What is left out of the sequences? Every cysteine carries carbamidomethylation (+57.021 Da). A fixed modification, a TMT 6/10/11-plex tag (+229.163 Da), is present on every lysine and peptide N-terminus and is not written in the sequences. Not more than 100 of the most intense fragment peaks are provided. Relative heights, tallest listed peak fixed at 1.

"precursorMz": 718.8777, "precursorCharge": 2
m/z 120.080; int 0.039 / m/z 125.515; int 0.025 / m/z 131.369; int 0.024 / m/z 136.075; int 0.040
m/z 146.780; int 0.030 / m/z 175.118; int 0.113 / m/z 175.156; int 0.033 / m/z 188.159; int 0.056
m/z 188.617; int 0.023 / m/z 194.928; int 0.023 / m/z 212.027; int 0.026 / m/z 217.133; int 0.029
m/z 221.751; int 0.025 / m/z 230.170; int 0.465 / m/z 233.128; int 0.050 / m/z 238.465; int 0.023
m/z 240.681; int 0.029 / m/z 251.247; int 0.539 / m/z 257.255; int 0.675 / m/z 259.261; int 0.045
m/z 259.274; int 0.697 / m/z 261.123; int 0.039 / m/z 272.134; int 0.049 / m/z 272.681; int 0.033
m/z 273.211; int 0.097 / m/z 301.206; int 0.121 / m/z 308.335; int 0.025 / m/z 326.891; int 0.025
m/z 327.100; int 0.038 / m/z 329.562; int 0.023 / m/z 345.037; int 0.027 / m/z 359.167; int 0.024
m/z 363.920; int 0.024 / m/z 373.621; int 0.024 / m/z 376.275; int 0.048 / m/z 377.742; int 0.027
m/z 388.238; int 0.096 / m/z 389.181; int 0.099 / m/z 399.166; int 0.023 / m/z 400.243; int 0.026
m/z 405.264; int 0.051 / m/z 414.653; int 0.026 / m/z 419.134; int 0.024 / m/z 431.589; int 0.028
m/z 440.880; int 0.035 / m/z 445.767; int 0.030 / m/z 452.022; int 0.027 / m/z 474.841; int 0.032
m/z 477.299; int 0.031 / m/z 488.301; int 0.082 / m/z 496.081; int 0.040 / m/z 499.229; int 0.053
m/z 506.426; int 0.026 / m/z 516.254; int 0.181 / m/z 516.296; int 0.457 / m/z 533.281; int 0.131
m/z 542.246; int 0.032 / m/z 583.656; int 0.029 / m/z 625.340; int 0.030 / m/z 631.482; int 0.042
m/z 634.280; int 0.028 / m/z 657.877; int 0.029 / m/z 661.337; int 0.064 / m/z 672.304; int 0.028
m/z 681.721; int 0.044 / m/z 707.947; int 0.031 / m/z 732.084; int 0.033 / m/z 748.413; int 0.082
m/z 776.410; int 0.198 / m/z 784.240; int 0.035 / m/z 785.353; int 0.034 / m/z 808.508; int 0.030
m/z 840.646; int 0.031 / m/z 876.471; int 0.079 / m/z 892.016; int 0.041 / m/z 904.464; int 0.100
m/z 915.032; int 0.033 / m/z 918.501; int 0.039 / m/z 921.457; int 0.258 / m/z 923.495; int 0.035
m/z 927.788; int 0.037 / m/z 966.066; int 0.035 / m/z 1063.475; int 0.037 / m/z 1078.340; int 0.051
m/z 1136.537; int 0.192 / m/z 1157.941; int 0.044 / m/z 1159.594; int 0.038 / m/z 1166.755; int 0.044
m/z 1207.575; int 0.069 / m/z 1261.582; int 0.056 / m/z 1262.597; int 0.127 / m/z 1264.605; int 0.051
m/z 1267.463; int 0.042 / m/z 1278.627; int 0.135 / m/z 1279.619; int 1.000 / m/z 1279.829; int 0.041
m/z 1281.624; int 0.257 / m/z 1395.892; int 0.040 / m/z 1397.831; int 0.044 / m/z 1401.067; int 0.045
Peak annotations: y1 +R (175.12); y4 +PFN (533.28); y5 +Q (661.34); y7 +PY (921.46); y9 +SQ (1136.54); b1 +A (301.21); b2 +S (388.24); b3 +Q (516.30); b5 +PY (776.41); b6 +Q (904.46); y2-NH3 (272.13); y4-NH3 (516.25); a1 (273.21); a3 (488.30); a5 (748.41); a6 (876.47); int PFN (359.17); int QPY (389.18); F immonium (120.08); Y immonium (136.08); intact tag (230.17)
Interpretation: ASQPYQPFNR (99%)
PTMs: only the fixed ones; Chemical formula: C62[13C]4H98N17[15N]O18; Theoretical neutral mass: 1435.7411 Da; Cleavages seen: 6 of 9

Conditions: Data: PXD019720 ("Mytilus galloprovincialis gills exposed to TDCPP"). The sample analysed here came from Mytilus galloprovincialis. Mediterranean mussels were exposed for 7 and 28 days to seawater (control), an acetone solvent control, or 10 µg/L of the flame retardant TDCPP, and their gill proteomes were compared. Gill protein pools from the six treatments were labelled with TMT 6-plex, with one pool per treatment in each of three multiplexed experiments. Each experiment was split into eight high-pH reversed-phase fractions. enzyme=trypsin. What were the spectra measured on? LTQ Orbitrap Elite.